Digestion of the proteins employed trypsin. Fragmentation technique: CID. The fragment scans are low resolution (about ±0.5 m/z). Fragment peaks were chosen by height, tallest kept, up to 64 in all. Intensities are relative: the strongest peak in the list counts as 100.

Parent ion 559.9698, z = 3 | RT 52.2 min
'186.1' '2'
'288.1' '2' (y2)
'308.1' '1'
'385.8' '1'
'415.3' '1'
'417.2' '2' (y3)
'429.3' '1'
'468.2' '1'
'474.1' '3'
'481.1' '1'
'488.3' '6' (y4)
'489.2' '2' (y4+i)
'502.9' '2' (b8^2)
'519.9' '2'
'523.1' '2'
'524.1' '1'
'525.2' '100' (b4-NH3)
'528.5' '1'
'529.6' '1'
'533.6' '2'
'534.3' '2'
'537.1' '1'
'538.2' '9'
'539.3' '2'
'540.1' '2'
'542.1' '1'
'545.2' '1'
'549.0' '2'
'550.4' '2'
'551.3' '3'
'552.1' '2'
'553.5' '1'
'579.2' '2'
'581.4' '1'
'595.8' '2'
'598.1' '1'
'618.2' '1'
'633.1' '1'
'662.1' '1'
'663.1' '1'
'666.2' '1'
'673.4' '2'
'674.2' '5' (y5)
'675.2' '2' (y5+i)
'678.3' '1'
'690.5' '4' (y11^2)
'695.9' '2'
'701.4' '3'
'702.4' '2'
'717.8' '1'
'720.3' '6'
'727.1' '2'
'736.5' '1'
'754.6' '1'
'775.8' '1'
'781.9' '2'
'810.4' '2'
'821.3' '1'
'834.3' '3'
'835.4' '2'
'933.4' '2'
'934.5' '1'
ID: (cam)-LKDKEVSFWAELR 80%
Observed mass: 1676.888 Da